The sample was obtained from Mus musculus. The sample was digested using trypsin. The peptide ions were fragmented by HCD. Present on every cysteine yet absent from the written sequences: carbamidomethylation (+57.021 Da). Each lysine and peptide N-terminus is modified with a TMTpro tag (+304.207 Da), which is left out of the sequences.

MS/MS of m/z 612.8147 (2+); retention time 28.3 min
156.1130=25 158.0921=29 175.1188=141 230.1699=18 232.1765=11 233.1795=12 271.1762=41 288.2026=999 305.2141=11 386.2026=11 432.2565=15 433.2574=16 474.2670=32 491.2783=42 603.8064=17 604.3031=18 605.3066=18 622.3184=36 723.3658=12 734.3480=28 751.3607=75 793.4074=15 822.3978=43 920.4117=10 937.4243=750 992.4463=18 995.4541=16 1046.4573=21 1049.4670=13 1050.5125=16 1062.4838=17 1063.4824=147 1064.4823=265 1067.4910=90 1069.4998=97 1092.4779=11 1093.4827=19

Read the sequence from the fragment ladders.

Precursor m/z = 612.8147, charge = 2+, neutral mass = 1223.615 Da.

y series, read from the C-terminus, starting from water plus a proton (19.018):
y1 175.1188: +156.1010 = R
y2 288.2026: +113.0838 = L/I
y? 474.2670: +186.0644 = a gap consistent with W, or A + D, or E + G
y? 734.3480: +260.0810 = a gap consistent with E + M
From the final y ion to the whole peptide (MH+): 490.27 = a gap consistent with W, or A + D, or E + G, after taking off the terminal +304.21

b fragments, read from the N-terminus, starting with one proton (1.007):
b? 491.2783: +490.2710 = a gap consistent with W, or A + D, or E + G, after taking off the terminal +304.21
b? 622.3184: +131.0401 = M
b? 751.3607: +129.0423 = E
b? 822.3978: +71.0371 = A
b? 937.4243: +115.0265 = D
b? 1050.5125: +113.0882 = L/I
How far from the last b ion to MH+ minus water? 156.10 = R

Sequence with mass gaps: <gap 490.2710>MEADLR. L stands for leucine or isoleucine, which have the same mass.

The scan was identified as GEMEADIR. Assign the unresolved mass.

Gap 490.2710 -> [+304.2071]-GE (490.271)
Calculated mass 1223.614 Da; observed 1223.615 Da.

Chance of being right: 99%
Annotation: 158.0921 y_1-NH3 | 175.1188 y_1 | 271.1762 y_2-NH3 | 288.2026 y_2 | 305.2141 tag ion | 386.2026 y_3-NH3 | 474.2670 y_4 | 491.2783 b_2 | 603.8064 parent-H2O^2 | 604.3031 parent-NH3^2 | 622.3184 b_3 | 723.3658 a_4 | 734.3480 y_6 | 751.3607 b_4 | 822.3978 b_5 | 937.4243 b_6 | 1050.5125 b_7